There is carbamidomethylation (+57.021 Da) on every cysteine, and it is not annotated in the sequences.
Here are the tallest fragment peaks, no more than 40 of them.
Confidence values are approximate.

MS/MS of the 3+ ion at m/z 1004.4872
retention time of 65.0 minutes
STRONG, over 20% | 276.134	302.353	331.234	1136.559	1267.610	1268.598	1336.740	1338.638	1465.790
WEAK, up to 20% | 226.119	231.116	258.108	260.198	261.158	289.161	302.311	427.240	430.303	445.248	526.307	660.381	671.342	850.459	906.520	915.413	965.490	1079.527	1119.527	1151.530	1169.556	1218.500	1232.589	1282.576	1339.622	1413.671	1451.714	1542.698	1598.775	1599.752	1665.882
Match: FQTTLAAGEYSMLFLAMGNDYQEVAIK - 99%
Mods: none
Monoisotopic mass: 3010.4456 Da
Precursor error: -1.9 ppm
Share of listed intensity explained: 49%
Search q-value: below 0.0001
Measured neutral mass: 3010.440 Da
Order taken from the database: F1-Q2, T3-S11, M12-L13, Y21-E23, I26-K27
Ions assigned: 1136.559 is y(10), 1267.610 is y(11), 1338.638 is y(12), 331.234 is y(3), 276.134 is b(2), 1079.527 is y(9), 850.459 is y(7), 1451.714 is y(13), 261.158 is internal LF, 1413.671 is b(13), 1598.775 is y(14), 1151.530 is b(11)-H2O, 260.198 is y(2), 1282.576 is b(12)-H2O, 1169.556 is b(11), 430.303 is y(4), 965.490 is y(8), 258.108 is internal QE, 1119.527 is y(10)-NH3
Apparently also in the isolation window: MVITVEPGLYFVPGFLAR (2+, m/z 1005.05): 231.116 is b(2), 445.248 is b(4), 660.381 is y(6), 906.520 is y(8), 1336.740 is y(12), 1465.790 is y(13)

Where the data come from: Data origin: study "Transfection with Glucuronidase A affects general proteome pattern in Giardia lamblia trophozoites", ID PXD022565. The specimen is from Giardia duodenalis assemblage B. Peptides were produced with trypsin as the protease. Instrument and fragmentation method: Q Exactive HF, HCD.